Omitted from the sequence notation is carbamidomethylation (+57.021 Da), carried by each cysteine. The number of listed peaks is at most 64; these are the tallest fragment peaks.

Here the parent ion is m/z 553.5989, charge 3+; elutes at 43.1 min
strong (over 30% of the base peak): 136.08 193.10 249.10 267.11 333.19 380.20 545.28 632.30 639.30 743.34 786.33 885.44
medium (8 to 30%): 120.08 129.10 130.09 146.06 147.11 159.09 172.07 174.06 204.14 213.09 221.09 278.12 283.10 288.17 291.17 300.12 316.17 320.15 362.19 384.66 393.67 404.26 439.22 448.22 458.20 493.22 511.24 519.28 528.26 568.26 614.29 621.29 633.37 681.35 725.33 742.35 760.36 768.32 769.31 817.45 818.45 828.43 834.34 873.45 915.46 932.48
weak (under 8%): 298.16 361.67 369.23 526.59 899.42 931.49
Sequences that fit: {"EHIMQM[Oxidation]LQSPDWK": "almost certain, 99%"}
Chemical formula: C72H111N19O22S2
Intensity explained: 54%
Source protein: Ran-binding protein 6 (RANBP6, O60518)
Protein positions: 369-381
Order not fixed by the main ion series: E1-H2, Q8-S9
Assignments: 129.10 (y1-H2O) | 130.09 (y1-NH3) | 147.11 (y1) | 159.09 (imm(W)) | 213.09 (int PD) | 249.10 (b2-H2O) | 267.11 (b2) | 300.12 (int SPD) | 316.17 (y2-NH3) | 320.15 (b5 2+) | 333.19 (y2) | 362.19 (b3-H2O) | 380.20 (b3) | 384.66 (b6-H2O 2+) | 393.67 (b6 2+) | 448.22 (y3) | 493.22 (b4-H2O) | 511.24 (b4) | 545.28 (y4) | 614.29 (y5-H2O) | 621.29 (b5-H2O) | 639.30 (b5) | 742.35 (y6-H2O) | 743.34 (y6-NH3) | 760.36 (y6) | 768.32 (b6-H2O) | 786.33 (b6) | 873.45 (y7) | 899.42 (b7)

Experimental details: Sample organism: Homo sapiens. Digestion enzyme: trypsin. Frag. method: HCD.